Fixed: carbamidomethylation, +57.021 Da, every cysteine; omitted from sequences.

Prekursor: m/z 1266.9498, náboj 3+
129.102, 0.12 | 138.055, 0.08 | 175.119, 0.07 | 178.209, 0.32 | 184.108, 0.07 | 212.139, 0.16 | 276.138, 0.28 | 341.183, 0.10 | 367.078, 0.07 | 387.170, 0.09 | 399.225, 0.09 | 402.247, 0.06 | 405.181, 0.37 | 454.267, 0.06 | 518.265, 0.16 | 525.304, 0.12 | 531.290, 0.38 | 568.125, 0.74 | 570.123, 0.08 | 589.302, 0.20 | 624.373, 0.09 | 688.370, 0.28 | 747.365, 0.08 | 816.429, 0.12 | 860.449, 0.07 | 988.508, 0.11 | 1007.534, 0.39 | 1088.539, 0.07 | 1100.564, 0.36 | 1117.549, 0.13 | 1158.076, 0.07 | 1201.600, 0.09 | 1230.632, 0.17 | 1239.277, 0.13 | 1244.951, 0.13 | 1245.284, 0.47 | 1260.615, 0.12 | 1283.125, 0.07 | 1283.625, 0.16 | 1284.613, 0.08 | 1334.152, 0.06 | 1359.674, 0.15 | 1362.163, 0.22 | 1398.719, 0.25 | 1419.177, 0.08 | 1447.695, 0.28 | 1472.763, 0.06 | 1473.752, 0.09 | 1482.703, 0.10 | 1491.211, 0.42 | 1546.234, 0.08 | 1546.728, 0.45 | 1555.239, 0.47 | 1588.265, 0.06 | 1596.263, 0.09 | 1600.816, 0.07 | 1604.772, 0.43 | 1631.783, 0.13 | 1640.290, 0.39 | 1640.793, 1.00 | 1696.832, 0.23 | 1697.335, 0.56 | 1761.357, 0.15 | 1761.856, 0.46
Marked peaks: nothing assigned
Possible peptides: unknown

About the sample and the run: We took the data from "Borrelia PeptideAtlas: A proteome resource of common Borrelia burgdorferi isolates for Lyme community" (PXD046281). Sample organism: Borreliella burgdorferi. Sample details: run type: fraction series; strain: B31-5A4; extract: total proteome, high pH reversed-phase fractionation; fraction: fraction 3.